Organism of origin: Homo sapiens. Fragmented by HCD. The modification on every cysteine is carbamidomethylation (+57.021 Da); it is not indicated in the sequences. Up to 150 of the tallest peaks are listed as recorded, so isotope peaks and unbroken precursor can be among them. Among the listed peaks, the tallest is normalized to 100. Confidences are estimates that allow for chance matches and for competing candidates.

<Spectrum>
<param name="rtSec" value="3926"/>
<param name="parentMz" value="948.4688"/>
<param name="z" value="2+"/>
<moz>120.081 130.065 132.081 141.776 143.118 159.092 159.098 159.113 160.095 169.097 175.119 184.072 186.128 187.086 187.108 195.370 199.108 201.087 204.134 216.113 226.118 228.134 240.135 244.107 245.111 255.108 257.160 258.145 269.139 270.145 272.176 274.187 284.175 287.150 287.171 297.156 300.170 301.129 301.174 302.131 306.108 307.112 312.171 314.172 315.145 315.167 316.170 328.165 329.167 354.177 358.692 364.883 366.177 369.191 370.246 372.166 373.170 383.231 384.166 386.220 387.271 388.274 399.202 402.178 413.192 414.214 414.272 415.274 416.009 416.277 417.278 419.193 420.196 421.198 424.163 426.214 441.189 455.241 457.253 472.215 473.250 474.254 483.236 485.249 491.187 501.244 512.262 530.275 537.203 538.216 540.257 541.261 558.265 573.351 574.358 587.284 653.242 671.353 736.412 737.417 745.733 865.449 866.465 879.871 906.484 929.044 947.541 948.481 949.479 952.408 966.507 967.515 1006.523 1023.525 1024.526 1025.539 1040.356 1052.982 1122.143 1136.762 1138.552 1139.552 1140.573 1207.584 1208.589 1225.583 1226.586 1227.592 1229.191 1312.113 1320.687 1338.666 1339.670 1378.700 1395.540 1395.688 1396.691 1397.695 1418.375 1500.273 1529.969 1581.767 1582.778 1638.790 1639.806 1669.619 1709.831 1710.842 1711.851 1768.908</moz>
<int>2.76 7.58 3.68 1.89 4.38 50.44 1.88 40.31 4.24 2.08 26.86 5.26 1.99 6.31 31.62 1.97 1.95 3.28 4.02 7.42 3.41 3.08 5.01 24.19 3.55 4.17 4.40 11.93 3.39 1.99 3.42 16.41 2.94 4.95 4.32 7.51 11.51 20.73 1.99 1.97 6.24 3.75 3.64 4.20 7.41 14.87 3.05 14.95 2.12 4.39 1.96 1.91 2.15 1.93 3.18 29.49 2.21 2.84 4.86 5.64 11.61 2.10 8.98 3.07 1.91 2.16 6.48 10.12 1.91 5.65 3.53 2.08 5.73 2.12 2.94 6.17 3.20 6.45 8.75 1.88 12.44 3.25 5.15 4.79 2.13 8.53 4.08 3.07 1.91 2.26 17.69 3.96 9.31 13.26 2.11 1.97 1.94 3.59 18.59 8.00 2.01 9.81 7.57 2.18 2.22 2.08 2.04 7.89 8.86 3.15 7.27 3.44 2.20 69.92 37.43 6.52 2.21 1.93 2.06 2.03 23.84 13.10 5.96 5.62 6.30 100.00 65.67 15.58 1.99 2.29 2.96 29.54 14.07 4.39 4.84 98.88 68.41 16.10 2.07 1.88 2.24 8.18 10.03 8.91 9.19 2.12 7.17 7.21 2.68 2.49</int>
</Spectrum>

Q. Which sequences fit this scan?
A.
* SVAGWGISDGTEYWIVR: very strong

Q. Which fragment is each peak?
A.
- 159.09: imm W
- 159.11: a2
- 160.10: imm W+i
- 169.10: b2-H2O
- 175.12: y1
- 187.11: b2
- 216.11: internal-GW-CO
- 228.13: internal-VAG
- 240.14: b3-H2O
- 244.11: internal-GW
- 245.11: internal-GW+i
- 257.16: y2-NH3
- 258.15: b3
- 272.18: internal-WI-CO
- 274.19: y2
- 287.17: a4
- 297.16: b4-H2O
- 300.17: internal-WI
- 301.13: internal-GWG
- 301.17: internal-WI+i
- 302.13: internal-GWG+i
- 315.15: internal-AGW
- 315.17: b4
- 316.17: b4+i
- 370.25: y3-NH3
- 372.17: internal-AGWG
- 373.17: internal-GISD
- 387.27: y3
- 388.27: y3+i
- 414.21: internal-VAGW
- 473.25: a5
- 474.25: a5+i
- 483.24: b5-H2O
- 501.24: b5
- 512.26: y8^2
- 530.28: a6
- 540.26: b6-H2O
- 541.26: b6-H2O+i
- 558.27: b6
- 573.35: y4
- 574.36: y4+i
- 671.35: b7
- 736.41: y5
- 737.42: y5+i
- 865.45: y6
- 966.51: y7
- 967.52: y7+i
- 1023.53: y8
- 1024.53: y8+i
- 1138.55: y9
- 1139.55: y9+i
- 1225.58: y10
- 1226.59: y10+i
- 1227.59: y10+2i
- 1338.67: y11
- 1339.67: y11+i
- 1395.69: y12
- 1396.69: y12+i
- 1397.70: y12+2i
- 1581.77: y13
- 1582.78: y13+i
- 1638.79: y14
- 1639.81: y14+i
- 1709.83: y15
- 1710.84: y15+i
- 1711.85: y15+2i

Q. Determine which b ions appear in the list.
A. b2, b3, b4, b5, b6 and b7.

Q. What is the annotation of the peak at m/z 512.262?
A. That's y8^2 at m/z 512.262, in other words the last 8 residues (GTEYWIVR), charge 2+.

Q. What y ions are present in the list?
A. y1, y2, y3, y4, y5, y6, y7, y8, y9, y10, y11, y12, y13, y14 and y15.